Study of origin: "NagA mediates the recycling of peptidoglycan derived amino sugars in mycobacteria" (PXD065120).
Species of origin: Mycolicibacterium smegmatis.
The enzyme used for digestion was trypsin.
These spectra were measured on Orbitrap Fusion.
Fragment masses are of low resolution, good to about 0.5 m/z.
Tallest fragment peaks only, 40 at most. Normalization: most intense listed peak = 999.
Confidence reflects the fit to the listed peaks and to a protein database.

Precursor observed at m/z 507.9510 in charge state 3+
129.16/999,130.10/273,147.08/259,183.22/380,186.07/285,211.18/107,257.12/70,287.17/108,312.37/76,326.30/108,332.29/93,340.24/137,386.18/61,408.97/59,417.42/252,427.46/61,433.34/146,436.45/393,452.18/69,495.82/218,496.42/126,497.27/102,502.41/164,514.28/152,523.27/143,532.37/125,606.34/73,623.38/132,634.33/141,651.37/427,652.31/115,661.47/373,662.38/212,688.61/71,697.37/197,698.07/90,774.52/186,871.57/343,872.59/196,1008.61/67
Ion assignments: 129.16: y1-18; 147.08: y1; 183.22: b2-17; 326.30: b6(2+); 332.29: y3; 427.46: y8-18(2+); 433.34: y4; 436.45: y8(2+); 495.82: b9(2+) or y9-18(2+); 514.28: b5; 532.37: y5; 623.38: a6; 634.33: b6-17; 651.37: b6; 652.31: b6 M+1; 661.47: y6; 662.38: y6 M+1; 697.37: y13(2+); 774.52: y7; 871.57: y8; 872.59: y8 M+1; 1008.61: y9
Assignment: KANAEHPIEVTGKK (confidence 99%)
Mods: none
Elemental formula: C66H112N20O21